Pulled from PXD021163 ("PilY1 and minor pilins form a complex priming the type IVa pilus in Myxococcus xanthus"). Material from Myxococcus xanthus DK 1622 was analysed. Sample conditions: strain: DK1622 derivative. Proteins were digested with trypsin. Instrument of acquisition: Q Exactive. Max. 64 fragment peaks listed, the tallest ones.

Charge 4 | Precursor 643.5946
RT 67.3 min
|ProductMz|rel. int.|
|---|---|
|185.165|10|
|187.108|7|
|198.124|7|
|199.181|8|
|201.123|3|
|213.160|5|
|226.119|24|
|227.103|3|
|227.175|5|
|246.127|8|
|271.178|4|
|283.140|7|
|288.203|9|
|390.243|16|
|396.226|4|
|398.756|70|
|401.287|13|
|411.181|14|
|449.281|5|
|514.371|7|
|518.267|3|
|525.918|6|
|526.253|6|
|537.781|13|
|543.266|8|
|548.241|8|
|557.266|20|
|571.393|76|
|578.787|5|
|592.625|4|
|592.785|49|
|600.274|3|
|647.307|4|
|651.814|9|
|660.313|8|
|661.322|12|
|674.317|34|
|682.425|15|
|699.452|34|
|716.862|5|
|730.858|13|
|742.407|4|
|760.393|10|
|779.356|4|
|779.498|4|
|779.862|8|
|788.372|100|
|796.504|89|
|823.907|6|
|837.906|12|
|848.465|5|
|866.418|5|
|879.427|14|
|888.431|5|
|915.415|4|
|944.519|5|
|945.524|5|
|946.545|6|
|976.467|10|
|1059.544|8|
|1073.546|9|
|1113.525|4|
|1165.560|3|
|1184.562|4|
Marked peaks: 288.203 [y2], 401.287 [y3], 514.371 [y4], 571.393 [y5], 699.452 [y6], 796.504 [y7], 398.756 [y7++], 449.281 [y8++], 411.181 [b3], 548.241 [b4], 661.322 [b5], 760.393 [b6], 976.467 [b8], 1113.525 [b9], 557.266 [b9++], 1184.562 [b10], 592.785 [b10++], 674.317 [b11++], 730.858 [b12++], 788.372 [b13++], 525.918 [b13+++], 837.906 [b14++], 888.431 [b15++], 592.625 [b15+++], 271.178 [y2-NH3], 682.425 [y6-NH3], 390.243 [y7-NH3++], 879.427 [b15-H2O++], 246.127 [a2], 185.165 [IV-CO internal], 198.124 [PQ-CO internal], 199.181 [LI-CO internal], 201.123 [VT internal], 213.160 [IV internal], 226.119 [PQ internal], 227.175 [LI internal], 283.140 [PQG internal], 396.226 [PQGL internal], 526.253 [b13+++ iso1]
Proposed peptide: C[+57.0215]IHHIVTDHAYIDVTPQGLILR (confidence 0.99)
Modifications: carbamidomethylation on C1
Chemical formula: C115H183N33O32S
Theoretical neutral mass: 2570.3428 Da
Precursor error: +2.5 ppm
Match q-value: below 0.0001
Organism: Myxococcus xanthus